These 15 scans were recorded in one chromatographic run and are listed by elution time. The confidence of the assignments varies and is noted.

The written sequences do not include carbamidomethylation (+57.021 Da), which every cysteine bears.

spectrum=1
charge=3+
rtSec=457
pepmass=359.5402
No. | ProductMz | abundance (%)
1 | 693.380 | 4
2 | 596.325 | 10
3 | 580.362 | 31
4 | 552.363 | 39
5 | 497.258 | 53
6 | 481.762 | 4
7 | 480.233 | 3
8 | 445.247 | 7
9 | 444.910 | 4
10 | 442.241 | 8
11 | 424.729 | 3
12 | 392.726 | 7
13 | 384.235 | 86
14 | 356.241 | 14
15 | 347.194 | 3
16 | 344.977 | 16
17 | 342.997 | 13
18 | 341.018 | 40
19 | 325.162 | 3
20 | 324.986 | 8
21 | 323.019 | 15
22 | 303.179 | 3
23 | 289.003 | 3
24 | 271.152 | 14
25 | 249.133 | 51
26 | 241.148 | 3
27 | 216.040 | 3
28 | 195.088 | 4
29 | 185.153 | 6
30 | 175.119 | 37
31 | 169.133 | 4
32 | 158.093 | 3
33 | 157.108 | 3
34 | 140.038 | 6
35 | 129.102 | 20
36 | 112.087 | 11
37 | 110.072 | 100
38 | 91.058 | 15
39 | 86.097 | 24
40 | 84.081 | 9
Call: RNLPVHGQR
How sure: near certain, 99%
Elemental formula: C45H77N19O12
Mass error: -1.1 ppm
Organism: Frankia alni
Neutral mass: 1075.599 Da
Fragment ions: 86.097 (imm L/I); 110.072 (imm H); 112.087 (imm R-NH3); 157.108 (y1-H2O); 158.093 (y1-NH3); 175.119 (y1); 195.088 (internal HG); 241.148 (b4²⁺); 249.133 (y4²⁺); 271.152 (b2); 303.179 (y2); 347.194 (y6²⁺); 356.241 (a3); 384.235 (b3); 480.233 (y4-NH3); 497.258 (y4); 552.363 (a5); 580.362 (b5); 596.325 (y5); 693.380 (y6)

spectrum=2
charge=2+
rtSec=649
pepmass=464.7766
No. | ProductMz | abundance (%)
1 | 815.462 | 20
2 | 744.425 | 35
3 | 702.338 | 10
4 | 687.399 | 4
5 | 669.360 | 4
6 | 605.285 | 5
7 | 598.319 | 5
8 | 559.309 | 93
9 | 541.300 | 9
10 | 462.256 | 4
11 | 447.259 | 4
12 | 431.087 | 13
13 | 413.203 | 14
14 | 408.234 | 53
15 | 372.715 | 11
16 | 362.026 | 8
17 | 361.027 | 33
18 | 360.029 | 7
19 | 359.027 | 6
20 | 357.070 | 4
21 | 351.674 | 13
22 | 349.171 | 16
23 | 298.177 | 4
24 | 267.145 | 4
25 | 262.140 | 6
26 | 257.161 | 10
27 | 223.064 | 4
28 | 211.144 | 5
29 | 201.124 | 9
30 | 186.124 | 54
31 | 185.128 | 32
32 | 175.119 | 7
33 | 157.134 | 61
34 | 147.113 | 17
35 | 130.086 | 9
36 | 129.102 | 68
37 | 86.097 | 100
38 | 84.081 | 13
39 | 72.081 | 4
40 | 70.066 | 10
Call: LAGKPLSDK
How sure: near certain, 99%
Elemental formula: C41H73N11O13
Mass error: -0.3 ppm
Organism: Frankia alni
Neutral mass: 927.539 Da
Fragment ions: 70.066 (imm P); 84.081 (imm K-NH3); 86.097 (imm L/I); 129.102 (y1-H2O); 130.086 (y1-NH3); 147.113 (y1); 157.134 (a2); 185.128 (b2); 186.124 (internal GK); 201.124 (internal LS); 211.144 (internal PL); 257.161 (internal AGK); 262.140 (y2); 298.177 (internal PLS); 349.171 (y3); 372.715 (y7²⁺); 408.234 (y8²⁺); 413.203 (internal PLSD); 462.256 (y4); 541.300 (y5-H2O); 559.309 (y5); 687.399 (y6); 744.425 (y7); 815.462 (y8)

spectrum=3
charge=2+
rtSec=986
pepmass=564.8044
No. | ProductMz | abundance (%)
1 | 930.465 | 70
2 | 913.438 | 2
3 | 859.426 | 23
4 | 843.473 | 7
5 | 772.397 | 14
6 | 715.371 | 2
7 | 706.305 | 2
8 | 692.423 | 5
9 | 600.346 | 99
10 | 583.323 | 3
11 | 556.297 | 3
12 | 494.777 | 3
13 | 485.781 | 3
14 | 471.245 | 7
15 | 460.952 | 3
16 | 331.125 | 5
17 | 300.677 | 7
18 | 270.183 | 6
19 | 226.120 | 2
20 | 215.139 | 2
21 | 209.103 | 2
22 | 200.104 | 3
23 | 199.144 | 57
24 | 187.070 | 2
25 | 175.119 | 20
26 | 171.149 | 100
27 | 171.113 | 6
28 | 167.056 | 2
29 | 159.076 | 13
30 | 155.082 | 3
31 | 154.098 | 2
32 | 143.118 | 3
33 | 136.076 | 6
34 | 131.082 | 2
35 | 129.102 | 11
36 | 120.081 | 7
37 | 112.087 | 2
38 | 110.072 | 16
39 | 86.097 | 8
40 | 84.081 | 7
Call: VVASGDPQTVR
How sure: near certain, 99%
Elemental formula: C47H81N15O17
Mass error: +0.7 ppm
Organism: Frankia alni
Neutral mass: 1127.594 Da
Fragment ions: 112.087 (imm R-NH3); 131.082 (internal AS-CO); 143.118 (internal VA-CO); 159.076 (internal AS); 171.113 (internal VA); 171.149 (a2); 175.119 (y1); 199.144 (b2); 226.120 (internal PQ); 270.183 (b3); 300.677 (y5²⁺); 331.125 (internal ASGD); 583.323 (y5-NH3); 600.346 (y5); 715.371 (y6); 772.397 (y7); 859.426 (y8); 913.438 (y9-NH3); 930.465 (y9)

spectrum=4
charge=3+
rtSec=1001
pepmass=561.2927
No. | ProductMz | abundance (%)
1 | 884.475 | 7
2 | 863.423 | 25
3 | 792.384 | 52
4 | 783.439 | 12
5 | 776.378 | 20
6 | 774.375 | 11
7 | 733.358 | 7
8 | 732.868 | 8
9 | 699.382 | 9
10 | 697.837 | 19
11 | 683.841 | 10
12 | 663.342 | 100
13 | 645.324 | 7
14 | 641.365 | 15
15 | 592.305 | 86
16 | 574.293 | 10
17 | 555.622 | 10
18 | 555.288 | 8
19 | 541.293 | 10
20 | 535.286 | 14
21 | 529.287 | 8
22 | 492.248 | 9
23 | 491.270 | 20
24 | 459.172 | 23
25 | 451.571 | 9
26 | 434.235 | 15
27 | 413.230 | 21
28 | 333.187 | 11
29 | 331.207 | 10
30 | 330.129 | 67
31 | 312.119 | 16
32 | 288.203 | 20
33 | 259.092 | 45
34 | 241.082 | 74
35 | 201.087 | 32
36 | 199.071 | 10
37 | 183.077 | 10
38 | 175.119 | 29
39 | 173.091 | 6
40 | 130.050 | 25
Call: LSEDRPERPANELR
How sure: very likely, 90%
Elemental formula: C69H116N24O25
Mass error: +1.1 ppm
Organism: Frankia alni
Neutral mass: 1680.856 Da
Fragment ions: 175.119 (y1); 288.203 (y2); 451.571 (y11³⁺); 492.248 (b8²⁺); 541.293 (y9²⁺); 555.288 (prec-H2O³⁺); 555.622 (prec-NH3³⁺); 697.837 (b12²⁺); 699.382 (y6); 732.868 (y12-NH3²⁺); 776.378 (y13-NH3²⁺)

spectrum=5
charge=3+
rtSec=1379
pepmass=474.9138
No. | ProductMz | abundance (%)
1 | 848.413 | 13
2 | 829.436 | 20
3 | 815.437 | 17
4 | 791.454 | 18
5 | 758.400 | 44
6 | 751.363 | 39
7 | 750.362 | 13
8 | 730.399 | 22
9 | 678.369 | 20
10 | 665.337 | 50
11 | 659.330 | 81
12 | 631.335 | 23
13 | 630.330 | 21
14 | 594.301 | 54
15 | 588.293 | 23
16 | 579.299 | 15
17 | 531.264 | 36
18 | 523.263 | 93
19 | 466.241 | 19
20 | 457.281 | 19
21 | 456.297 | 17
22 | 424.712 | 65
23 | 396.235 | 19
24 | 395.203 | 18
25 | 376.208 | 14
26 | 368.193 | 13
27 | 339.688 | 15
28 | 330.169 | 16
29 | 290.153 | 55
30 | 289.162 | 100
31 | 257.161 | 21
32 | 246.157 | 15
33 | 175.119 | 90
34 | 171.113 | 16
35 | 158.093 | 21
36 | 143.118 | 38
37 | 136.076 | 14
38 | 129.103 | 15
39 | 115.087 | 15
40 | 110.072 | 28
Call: TRVCAAVAAGAYGR
How sure: near certain, 99%
Elemental formula: C59H99N21O18S
Mass error: -0.1 ppm
Organism: Frankia alni
Neutral mass: 1421.720 Da
Fragment ions: 136.076 (imm Y); 143.118 (internal AV-CO); 158.093 (y1-NH3); 171.113 (internal AV); 175.119 (y1); 330.169 (b6²⁺); 395.203 (y3); 466.241 (y4); 523.263 (y5); 588.293 (b5); 594.301 (y6); 631.335 (a6); 659.330 (b6); 665.337 (y7); 730.399 (a7); 758.400 (b7); 829.436 (b8)
Apparently also in the isolation window: HGRIDVLVNNAGR, 3+, precursor 474.26. Ions: 531.264 (y5); 579.299 (b5); 630.330 (y6); 678.369 (b6); 791.454 (b7)

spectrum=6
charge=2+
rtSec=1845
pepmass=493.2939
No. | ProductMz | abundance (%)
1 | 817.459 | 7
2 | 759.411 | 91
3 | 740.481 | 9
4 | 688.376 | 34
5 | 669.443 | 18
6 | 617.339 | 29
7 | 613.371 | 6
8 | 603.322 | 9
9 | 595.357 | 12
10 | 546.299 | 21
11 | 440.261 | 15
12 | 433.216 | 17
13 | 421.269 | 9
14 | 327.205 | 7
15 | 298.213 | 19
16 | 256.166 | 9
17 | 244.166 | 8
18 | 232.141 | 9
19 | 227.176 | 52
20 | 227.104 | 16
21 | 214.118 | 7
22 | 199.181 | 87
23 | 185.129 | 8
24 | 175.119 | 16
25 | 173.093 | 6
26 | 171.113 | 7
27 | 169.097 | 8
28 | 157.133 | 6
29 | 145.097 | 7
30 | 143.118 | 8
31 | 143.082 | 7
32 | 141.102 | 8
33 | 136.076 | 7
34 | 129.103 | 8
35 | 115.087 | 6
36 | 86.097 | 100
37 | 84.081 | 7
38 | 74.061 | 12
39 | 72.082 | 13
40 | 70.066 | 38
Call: LLAAAINSGR
How sure: near certain, 99%
Elemental formula: C42H76N14O13
Mass error: +1.6 ppm
Organism: Frankia alni
Neutral mass: 984.573 Da
Fragment ions: 86.097 (imm L/I); 115.087 (internal AA-CO); 143.082 (internal AA); 157.133 (internal LA-CO); 175.119 (y1); 185.129 (internal LA); 199.181 (a2); 214.118 (internal AAA); 227.176 (b2); 232.141 (y2); 256.166 (internal LAA); 298.213 (b3); 327.205 (internal LAAA); 433.216 (y4); 546.299 (y5); 617.339 (y6); 688.376 (y7); 759.411 (y8)

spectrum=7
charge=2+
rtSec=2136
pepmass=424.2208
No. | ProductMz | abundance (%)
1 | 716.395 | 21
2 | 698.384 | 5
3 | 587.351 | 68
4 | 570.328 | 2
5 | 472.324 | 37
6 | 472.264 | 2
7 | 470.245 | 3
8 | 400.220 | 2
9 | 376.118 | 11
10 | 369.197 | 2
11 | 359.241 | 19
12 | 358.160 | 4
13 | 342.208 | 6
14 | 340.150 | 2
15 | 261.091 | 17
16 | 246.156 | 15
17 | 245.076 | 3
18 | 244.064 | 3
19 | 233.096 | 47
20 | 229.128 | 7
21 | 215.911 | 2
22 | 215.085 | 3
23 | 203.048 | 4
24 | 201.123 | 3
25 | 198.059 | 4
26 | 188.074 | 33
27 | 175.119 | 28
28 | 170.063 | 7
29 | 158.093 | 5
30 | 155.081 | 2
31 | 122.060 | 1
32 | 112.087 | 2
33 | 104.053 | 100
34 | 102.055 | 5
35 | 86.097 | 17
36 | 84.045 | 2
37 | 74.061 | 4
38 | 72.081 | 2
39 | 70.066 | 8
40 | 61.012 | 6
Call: MEDLLAR
How sure: likely, 75%
Neutral mass: 846.427 Da
Fragment ions: 84.045 (imm E-H2O); 86.097 (imm L/I); 102.055 (imm E); 104.053 (imm M); 112.087 (imm R-NH3); 158.093 (y1-NH3); 175.119 (y1); 229.128 (y2-NH3); 233.096 (a2); 245.076 (internal ED); 246.156 (y2); 261.091 (b2); 340.150 (internal EDL-H2O); 358.160 (internal EDL); 359.241 (y3); 376.118 (b3); 472.324 (y4); 570.328 (y5-NH3); 587.351 (y5); 698.384 (y6-H2O); 716.395 (y6)

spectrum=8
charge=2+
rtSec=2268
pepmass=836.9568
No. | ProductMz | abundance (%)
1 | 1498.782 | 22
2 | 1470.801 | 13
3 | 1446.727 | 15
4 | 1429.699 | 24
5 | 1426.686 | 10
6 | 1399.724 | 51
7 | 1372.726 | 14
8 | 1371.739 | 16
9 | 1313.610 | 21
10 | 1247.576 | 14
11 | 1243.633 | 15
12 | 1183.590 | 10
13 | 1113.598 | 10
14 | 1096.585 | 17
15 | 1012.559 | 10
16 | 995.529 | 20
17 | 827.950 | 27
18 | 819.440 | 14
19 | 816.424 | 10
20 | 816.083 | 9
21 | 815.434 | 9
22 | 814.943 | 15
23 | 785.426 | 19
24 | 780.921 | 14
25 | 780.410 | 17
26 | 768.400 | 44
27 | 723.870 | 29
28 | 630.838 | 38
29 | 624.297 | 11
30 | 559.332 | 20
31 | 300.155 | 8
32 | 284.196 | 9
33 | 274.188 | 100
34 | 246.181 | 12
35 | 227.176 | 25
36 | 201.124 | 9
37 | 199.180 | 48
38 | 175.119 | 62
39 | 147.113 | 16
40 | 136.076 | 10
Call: IIGEFTGAVPEREVR
How sure: near certain, 99%
Elemental formula: C74H121N21O23
Mass error: +2.8 ppm
Organism: Frankia alni
Neutral mass: 1671.899 Da
Fragment ions: 175.119 (y1); 199.180 (a2); 227.176 (b2); 274.188 (y2); 284.196 (b3); 300.155 (internal IGE); 559.332 (y4); 630.838 (y11²⁺); 723.870 (y13²⁺); 768.400 (y6-NH3); 780.410 (y14²⁺); 785.426 (y6); 827.950 (prec-H2O²⁺); 995.529 (y9-NH3); 1012.559 (y9); 1113.598 (y10); 1243.633 (y11-NH3); 1399.724 (b13); 1429.699 (y13-NH3); 1446.727 (y13); 1470.801 (a14); 1498.782 (b14)

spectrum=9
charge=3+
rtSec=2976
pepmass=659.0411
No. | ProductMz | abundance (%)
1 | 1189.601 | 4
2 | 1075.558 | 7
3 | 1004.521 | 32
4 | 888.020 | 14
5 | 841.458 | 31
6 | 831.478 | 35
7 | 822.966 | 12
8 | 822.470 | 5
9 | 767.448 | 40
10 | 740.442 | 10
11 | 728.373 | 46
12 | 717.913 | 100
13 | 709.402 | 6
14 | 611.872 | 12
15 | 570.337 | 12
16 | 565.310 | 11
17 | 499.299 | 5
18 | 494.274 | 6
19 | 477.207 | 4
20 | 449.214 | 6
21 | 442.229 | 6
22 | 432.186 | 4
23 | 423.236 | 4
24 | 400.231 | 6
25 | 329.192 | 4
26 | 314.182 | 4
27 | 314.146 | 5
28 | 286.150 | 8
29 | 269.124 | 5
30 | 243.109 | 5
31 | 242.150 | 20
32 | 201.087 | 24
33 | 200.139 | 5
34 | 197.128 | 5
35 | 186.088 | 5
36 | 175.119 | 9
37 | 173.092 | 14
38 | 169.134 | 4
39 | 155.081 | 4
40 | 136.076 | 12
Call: AEIQVPDRVNLGIAVAGPR
How sure: near certain, 99%
Elemental formula: C86H147N27O26
Mass error: +0.2 ppm
Organism: Frankia alni
Neutral mass: 1974.101 Da
Fragment ions: 155.081 (internal GP); 169.134 (internal VP-CO); 173.092 (a2); 175.119 (y1); 197.128 (internal VP); 201.087 (b2); 242.150 (internal IQ); 329.192 (y3); 400.231 (y4); 442.229 (b4); 499.299 (y5); 570.337 (y6); 611.872 (y12²⁺); 709.402 (y14-NH3²⁺); 717.913 (y14²⁺); 740.442 (y8); 767.448 (y15²⁺); 822.470 (y16-H2O²⁺); 822.966 (y16-NH3²⁺); 831.478 (y16²⁺); 888.020 (y17²⁺)
Apparently also in the isolation window: GAGGAYIYAAFTR, 2+, precursor 659.33. Ions: 186.088 (b3); 243.109 (b4); 314.146 (b5); 423.236 (y3); 477.207 (b6); 494.274 (y4); 565.310 (y5); 728.373 (y6); 841.458 (y7); 1004.521 (y8); 1075.558 (y9); 1189.601 (y11)

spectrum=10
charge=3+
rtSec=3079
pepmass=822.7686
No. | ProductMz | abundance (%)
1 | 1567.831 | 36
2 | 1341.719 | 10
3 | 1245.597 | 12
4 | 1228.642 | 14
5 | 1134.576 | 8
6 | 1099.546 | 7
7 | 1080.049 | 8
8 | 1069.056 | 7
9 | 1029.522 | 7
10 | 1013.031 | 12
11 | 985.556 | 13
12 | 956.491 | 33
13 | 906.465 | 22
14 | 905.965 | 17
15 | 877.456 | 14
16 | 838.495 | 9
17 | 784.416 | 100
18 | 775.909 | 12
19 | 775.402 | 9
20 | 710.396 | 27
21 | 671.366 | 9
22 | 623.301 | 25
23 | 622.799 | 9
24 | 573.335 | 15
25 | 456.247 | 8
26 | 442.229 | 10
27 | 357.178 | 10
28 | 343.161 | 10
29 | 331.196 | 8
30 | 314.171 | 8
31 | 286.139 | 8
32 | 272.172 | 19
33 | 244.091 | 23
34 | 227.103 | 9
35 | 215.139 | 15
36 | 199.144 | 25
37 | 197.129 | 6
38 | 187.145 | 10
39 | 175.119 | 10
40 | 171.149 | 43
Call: VVDQLTGWPELNEFKHTSIPR
How sure: very likely, 90%
Elemental formula: C112H172N30O33
Mass error: +5.5 ppm
Organism: Frankia alni
Neutral mass: 2465.284 Da
Fragment ions: 171.149 (a2); 175.119 (y1); 187.145 (internal LT-CO); 197.129 (internal LT-H2O); 199.144 (b2); 215.139 (internal LT); 227.103 (internal PE); 244.091 (internal DQ); 272.172 (y2); 314.171 (b3); 343.161 (internal VDQ); 357.178 (internal DQL); 442.229 (b4); 456.247 (internal VDQL); 573.335 (y5); 671.366 (y11²⁺); 710.396 (y6); 775.402 (y13-H2O²⁺); 775.909 (y13-NH3²⁺); 784.416 (y13²⁺); 838.495 (y7); 877.456 (y14²⁺); 905.965 (y15²⁺); 906.465 (y15²⁺ M+1); 956.491 (y16²⁺); 985.556 (y8); 1013.031 (y17²⁺); 1134.576 (y19²⁺); 1228.642 (y10); 1341.719 (y11); 1567.831 (y13)

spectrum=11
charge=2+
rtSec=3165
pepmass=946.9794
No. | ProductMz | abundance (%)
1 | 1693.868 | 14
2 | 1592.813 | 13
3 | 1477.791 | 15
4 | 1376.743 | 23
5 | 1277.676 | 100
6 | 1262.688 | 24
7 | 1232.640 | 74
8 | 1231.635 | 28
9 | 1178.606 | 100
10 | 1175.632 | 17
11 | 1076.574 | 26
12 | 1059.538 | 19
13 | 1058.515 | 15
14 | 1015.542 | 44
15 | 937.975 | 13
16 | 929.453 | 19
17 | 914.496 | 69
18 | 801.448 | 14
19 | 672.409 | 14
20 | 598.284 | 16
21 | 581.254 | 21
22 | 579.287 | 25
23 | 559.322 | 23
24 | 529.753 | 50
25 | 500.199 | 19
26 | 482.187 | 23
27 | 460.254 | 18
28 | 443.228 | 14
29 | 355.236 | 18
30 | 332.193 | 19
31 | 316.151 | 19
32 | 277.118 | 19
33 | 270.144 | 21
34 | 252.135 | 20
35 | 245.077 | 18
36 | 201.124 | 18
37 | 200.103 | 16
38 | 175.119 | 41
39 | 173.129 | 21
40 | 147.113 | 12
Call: QATDTVVYTPITIAEDR
How sure: near certain, 99%
Elemental formula: C82H133N21O30
Mass error: -4.5 ppm
Organism: Frankia alni
Neutral mass: 1891.944 Da
Fragment ions: 173.129 (internal TV-CO); 175.119 (y1); 200.103 (b2); 201.124 (internal TV); 245.077 (internal ED); 316.151 (internal DTV); 500.199 (b5-NH3); 598.284 (b6-H2O); 914.496 (y8); 937.975 (prec-H2O²⁺); 1015.542 (y9); 1058.515 (b10-H2O); 1178.606 (y10); 1277.676 (y11); 1376.743 (y12); 1477.791 (y13); 1592.813 (y14); 1693.868 (y15)

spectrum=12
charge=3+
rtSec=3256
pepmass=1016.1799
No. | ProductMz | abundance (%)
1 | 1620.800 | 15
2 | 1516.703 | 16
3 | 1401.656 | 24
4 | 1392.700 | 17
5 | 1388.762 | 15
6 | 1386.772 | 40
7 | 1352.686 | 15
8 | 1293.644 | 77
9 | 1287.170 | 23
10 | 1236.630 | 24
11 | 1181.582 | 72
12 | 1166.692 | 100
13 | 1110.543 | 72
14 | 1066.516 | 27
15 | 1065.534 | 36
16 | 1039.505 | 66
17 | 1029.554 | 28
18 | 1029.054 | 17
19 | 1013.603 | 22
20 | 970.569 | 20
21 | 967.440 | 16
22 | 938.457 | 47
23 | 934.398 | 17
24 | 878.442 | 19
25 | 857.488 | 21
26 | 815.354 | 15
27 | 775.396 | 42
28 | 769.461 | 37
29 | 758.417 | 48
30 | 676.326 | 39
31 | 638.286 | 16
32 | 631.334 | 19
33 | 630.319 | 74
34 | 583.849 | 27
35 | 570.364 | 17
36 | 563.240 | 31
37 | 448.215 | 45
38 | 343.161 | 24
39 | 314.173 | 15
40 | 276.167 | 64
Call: GKVTAISATAISLTSEDGYAATYVIDGDTR
How sure: very likely, 90%
Elemental formula: C131H212N34O49
Mass error: +1.2 ppm
Organism: Frankia alni
Neutral mass: 3045.518 Da
Fragment ions: 276.167 (y2); 448.215 (y4); 563.240 (y5); 570.364 (b6); 676.326 (y6); 775.396 (y7); 938.457 (y8); 1013.603 (b11); 1039.505 (y9); 1110.543 (y10); 1181.582 (y11); 1401.656 (y13); 1516.703 (y14)

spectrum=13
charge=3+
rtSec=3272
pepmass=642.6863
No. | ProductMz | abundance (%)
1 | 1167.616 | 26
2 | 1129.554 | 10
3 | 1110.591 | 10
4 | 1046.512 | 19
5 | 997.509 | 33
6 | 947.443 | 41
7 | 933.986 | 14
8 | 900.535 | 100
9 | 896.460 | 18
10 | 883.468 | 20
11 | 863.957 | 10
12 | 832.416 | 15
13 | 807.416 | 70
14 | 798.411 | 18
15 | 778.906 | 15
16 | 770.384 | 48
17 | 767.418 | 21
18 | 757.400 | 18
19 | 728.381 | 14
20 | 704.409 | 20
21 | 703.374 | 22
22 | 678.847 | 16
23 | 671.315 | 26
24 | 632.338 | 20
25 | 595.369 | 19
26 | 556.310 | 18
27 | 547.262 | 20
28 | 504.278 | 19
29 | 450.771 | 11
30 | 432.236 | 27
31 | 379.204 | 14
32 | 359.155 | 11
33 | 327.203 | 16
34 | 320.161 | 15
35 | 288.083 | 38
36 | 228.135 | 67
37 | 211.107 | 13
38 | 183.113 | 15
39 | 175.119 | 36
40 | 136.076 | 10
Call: LNVYGVLGLTEGDAHVIR
How sure: near certain, 99%
Elemental formula: C86H140N24O26
Mass error: +0.0 ppm
Organism: Frankia alni
Neutral mass: 1925.037 Da
Fragment ions: 136.076 (imm Y); 175.119 (y1); 211.107 (b2-NH3); 228.135 (b2); 320.161 (internal VYG); 327.203 (b3); 595.369 (y5); 632.338 (y12-NH3²⁺); 767.418 (y7); 896.460 (y8); 997.509 (y9); 1110.591 (y10); 1167.616 (y11)
Apparently also in the isolation window: SLHDAFVIVDEAQSLER, 3+, precursor 643.66. Ions: 504.278 (y4); 671.315 (b6); 703.374 (y6); 770.384 (b7); 832.416 (y7); 883.468 (b8); 947.443 (y8); 1046.512 (y9)

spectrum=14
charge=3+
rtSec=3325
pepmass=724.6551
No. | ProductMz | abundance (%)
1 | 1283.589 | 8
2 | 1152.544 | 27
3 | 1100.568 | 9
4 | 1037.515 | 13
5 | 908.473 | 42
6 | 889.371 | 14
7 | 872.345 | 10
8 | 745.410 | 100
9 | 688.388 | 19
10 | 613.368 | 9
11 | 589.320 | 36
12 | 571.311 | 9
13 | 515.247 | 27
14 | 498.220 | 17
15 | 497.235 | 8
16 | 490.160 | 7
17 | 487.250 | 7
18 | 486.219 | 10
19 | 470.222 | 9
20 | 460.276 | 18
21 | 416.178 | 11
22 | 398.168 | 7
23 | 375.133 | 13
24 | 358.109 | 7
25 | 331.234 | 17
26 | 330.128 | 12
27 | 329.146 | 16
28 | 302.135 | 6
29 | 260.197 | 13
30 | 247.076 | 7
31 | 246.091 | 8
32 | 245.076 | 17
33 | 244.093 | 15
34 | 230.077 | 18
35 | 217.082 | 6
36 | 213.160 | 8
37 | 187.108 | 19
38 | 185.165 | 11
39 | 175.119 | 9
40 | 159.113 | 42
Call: SVDNVMNEMDEYGVEEALK
How sure: near certain, 99%
Elemental formula: C90H142N22O36S2
Mass error: +1.7 ppm
Organism: Frankia alni
Neutral mass: 2170.943 Da
Fragment ions: 159.113 (a2); 187.108 (b2); 217.082 (internal DE-CO); 230.077 (internal DN); 244.093 (internal NE); 245.076 (internal DE); 246.091 (internal MN); 247.076 (internal MD); 260.197 (y2); 302.135 (b3); 329.146 (internal VDN); 330.128 (internal EEA); 331.234 (y3); 375.133 (internal MNE); 398.168 (b4-H2O); 416.178 (b4); 460.276 (y4); 487.250 (a5); 490.160 (internal NEMD); 497.235 (b5-H2O); 498.220 (b5-NH3); 515.247 (b5); 571.311 (y5-H2O); 589.320 (y5); 688.388 (y6); 745.410 (y7); 872.345 (b8-NH3); 889.371 (b8); 908.473 (y8); 1037.515 (y9); 1152.544 (y10); 1283.589 (y11)

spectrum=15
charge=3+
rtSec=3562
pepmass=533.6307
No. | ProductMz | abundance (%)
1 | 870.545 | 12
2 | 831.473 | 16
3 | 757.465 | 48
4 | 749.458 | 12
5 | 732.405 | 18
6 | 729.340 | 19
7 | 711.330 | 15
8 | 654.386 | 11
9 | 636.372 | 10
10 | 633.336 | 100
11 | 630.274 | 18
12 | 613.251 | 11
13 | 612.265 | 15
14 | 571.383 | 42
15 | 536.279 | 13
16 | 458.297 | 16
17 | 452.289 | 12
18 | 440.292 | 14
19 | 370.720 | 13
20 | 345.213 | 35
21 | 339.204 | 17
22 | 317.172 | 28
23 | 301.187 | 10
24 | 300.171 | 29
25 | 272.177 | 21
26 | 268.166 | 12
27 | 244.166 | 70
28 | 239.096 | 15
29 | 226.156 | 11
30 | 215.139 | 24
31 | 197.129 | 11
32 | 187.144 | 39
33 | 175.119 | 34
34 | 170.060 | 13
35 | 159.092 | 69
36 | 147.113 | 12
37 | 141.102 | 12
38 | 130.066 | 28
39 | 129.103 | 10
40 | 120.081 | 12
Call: QLSDEGVIWLLTPK
How sure: near certain, 99%
Elemental formula: C74H119N17O22
Mass error: -0.8 ppm
Organism: Frankia alni
Neutral mass: 1597.870 Da
Fragment ions: 129.103 (y1-H2O); 147.113 (y1); 159.092 (imm W); 226.156 (y2-H2O); 244.166 (y2); 272.177 (internal IW-CO); 300.171 (internal IW); 301.187 (a3); 345.213 (y3); 370.720 (y6-NH3²⁺); 440.292 (y4-H2O); 458.297 (y4); 571.383 (y5); 612.265 (b6-H2O); 613.251 (b6-NH3); 630.274 (b6); 711.330 (b7-H2O); 729.340 (b7); 757.465 (y6); 870.545 (y7)
Apparently also in the isolation window: TLTPGLAIVVPFVDR, 3+, precursor 533.32. Ions: 175.119 (y1); 215.139 (b2); 633.336 (y5); 654.386 (b7); 732.405 (y6); 831.473 (y7)

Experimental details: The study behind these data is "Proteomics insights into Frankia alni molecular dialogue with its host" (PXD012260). Species sampled: Frankia alni ACN14a. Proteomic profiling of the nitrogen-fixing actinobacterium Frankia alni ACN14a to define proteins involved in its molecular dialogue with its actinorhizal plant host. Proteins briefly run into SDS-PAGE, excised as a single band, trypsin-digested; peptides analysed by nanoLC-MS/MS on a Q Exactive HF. Protease used: trypsin.